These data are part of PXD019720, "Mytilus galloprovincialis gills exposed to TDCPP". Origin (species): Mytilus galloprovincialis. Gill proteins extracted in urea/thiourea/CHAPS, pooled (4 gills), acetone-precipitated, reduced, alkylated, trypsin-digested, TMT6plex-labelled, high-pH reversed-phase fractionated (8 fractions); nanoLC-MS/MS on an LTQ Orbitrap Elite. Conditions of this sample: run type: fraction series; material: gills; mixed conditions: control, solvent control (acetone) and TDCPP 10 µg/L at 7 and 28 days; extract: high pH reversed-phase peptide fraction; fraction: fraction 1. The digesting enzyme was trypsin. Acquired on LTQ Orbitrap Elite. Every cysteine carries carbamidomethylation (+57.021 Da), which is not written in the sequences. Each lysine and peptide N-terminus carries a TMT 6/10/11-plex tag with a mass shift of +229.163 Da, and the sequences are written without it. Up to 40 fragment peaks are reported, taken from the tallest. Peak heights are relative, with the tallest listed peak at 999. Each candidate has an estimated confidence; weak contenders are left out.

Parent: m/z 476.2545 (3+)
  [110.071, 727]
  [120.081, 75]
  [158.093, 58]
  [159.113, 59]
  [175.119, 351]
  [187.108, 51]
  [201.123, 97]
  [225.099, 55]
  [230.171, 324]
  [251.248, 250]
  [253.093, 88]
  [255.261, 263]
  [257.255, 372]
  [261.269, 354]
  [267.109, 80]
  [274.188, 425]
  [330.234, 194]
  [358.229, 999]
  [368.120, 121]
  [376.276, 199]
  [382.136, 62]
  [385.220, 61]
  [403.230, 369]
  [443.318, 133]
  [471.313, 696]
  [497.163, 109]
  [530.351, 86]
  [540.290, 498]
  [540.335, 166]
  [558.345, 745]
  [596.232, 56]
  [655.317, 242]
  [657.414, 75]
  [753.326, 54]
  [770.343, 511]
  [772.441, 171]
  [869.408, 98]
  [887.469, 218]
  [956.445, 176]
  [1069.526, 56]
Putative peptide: QLSVDDHEVR
Certainty: almost certain, 99%
Other candidates: none in contention
Monoisotopic mass: 1425.7415 Da; Precursor mass error: +0.1 ppm; Matched intensity: 83%; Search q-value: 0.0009; From protein: Collagen, type VI, alpha (MGAL_10B022863, A0A8B6H779); Precursor neutral mass: 1425.742 Da; Stretches of unproven order: none
Peak assignments:
mz,ion
110.071,imm. H
158.093,y1-NH3
159.113,int(SV-CO)
175.119,y1
187.108,int(SV)
201.123,int(LS)
225.099,int(DH-CO)
230.171,intact tag
253.093,int(DH)
267.109,int(HE)
274.188,y2
330.234,a1
358.229,b1
368.120,int(DDH)
382.136,int(DHE)
385.220,y3-H2O
403.230,y3
443.318,a2
471.313,b2
497.163,int(DDHE)
530.351,a3
540.290,y4
540.335,b3-H2O
558.345,b3
655.317,y5
657.414,b4
770.343,y6
772.441,b5
869.408,y7
887.469,b6
956.445,y8
1069.526,y9